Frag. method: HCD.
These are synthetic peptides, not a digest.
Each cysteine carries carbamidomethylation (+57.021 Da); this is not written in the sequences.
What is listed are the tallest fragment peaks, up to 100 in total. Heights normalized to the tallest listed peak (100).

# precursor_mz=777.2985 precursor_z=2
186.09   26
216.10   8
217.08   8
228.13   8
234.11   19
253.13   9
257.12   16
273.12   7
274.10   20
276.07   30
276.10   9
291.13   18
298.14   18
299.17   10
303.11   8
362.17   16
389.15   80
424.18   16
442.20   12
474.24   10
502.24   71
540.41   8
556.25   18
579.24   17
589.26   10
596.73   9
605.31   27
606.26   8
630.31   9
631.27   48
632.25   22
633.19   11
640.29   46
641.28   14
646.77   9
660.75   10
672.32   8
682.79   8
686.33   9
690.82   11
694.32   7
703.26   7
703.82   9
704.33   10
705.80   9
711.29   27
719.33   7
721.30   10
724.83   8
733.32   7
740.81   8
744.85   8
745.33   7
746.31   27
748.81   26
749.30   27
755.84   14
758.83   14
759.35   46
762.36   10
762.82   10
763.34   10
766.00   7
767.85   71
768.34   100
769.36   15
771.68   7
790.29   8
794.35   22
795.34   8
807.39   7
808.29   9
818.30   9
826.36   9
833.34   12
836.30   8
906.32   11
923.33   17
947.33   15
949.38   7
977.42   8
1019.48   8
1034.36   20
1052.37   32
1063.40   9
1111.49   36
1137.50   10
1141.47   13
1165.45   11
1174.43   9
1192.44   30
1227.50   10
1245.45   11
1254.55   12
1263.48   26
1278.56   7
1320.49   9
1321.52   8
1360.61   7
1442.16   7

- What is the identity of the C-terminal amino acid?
  It is serine (S).

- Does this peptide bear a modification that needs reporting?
  No, nothing to report.

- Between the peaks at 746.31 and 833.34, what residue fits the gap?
  Difference 87.03, in line with serine (S) (residue mass 87.03).

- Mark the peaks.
  y2 234.11; y3 291.13; y4 362.17; y8 808.29; y9 923.33; y10 1052.37; y11 1165.45; y12 1278.56; b2 276.07; b3 389.15; b4 502.24; b5 631.27; b6 746.31; b7 833.34; b9 1063.40; b10 1192.44; b11 1263.48; b12 1320.49; y2-H2O 216.10; y2-NH3 217.08; y3-H2O 273.12; y3-NH3 274.10; y7-H2O 703.26; y8-H2O 790.29; y10-H2O 1034.36; b10-H2O 1174.43; b11-H2O 1245.45; a4 474.24; internal AGQ 257.12

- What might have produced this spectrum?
  DCLIEDSDDEAGQS
Estimated probability: 99%

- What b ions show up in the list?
  b2, b3, b4, b5, b6, b7, b9, b10, b11 and b12.

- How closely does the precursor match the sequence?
  Against the calculated m/z of 777.2990, the error is -0.7 ppm.

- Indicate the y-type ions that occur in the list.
  y2, y3, y4, y8, y9, y10, y11 and y12.

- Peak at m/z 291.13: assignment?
  The peak at m/z 291.13 is assigned to y3, which represents the last 3 residues (GQS), charge 1+.